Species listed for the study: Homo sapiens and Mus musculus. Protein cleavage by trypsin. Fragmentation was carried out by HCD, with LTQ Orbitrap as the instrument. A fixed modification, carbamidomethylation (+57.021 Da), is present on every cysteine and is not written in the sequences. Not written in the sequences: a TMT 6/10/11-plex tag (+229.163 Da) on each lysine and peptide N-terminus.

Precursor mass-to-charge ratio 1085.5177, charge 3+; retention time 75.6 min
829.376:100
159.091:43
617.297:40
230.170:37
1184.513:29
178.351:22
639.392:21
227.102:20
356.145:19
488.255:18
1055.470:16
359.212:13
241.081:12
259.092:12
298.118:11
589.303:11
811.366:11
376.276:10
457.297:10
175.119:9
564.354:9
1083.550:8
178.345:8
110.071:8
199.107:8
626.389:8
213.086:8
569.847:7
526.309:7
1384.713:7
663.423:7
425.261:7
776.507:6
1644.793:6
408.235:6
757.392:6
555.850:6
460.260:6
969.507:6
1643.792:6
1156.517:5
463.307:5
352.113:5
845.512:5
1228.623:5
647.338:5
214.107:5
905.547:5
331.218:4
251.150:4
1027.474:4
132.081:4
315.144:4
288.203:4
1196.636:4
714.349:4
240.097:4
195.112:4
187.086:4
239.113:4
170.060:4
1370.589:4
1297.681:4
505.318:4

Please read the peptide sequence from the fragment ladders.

Precursor record: m/z 1085.5177 | charge 3+ | neutral mass 3253.531 Da.

The y ions, taken from the C-terminus, build up from water plus a proton (19.018):
y1 175.119: +156.101 = R
y2 288.203: +113.084 = L/I
y3 425.261: +137.058 = H
y4 526.309: +101.048 = T
y5 639.392: +113.083 = L/I
y 969.507: +330.115 = residues not identified by this step
y 1083.550: +114.043 = N
y 1196.636: +113.086 = L/I
y 1297.681: +101.045 = T
y 1384.713: +87.032 = S
y 1643.792: +259.079 = residues not identified by this step
From the last y ion to the intact peptide (MH+): 1610.75 = residues not identified by this step

For the b series, read from the N-terminus and start from a proton (1.007):
b1 359.212: +358.205 = E with the terminal +229.16
b2 488.255: +129.043 = E
b3 617.297: +129.042 = E
b4 714.349: +97.052 = P
b5 829.376: +115.027 = D
b7 1055.470: +226.094 = a gap consistent with E + P
b8 1184.513: +129.043 = E
b9 1370.589: +186.076 = W

Between the cleavages of b 1370.589 and y 1643.792, by the precursor mass: 241.16 = residues not identified by this step

These steps get as far as EEEPD(226.094 Da)EW(241.16 Da)(259.079 Da)STLN(330.115 Da)LTHLR, leaving the gaps open. L = Leu or Ile.

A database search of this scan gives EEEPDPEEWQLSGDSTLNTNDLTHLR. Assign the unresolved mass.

Gap 226.094 -> PE (226.095)
Gap 241.16 -> QL (241.143)
Gap 259.079 -> SGD (259.080)
Gap 330.115 -> TND (330.118)
Peptide mass: 3253.521 Da (calculated).

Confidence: 0.90
Peak labels:
175.119: y1+
288.203: y2+
425.261: y3+
526.309: y4+
639.392: y5+
969.507: y8+
1083.550: y9+
1196.636: y10+
1297.681: y11+
1384.713: y12+
1643.792: y15+
359.212: b1+
488.255: b2+
617.297: b3+
714.349: b4+
829.376: b5+
1055.470: b7+
1184.513: b8+
1370.589: b9+
408.235: y3-NH3+
811.366: b5-H2O+
331.218: a1+
460.260: a2+
589.303: a3+
1027.474: a7+
1156.517: a8+
199.107: int EP-CO
213.086: int PD
227.102: int EP
239.113: int TH
241.081: int EE-H2O
251.150: int HL
259.092: int EE
315.144: int WQ
356.145: int EEP
110.071: imm H
159.091: imm W
230.170: intact tag
1644.793: y15+ isotope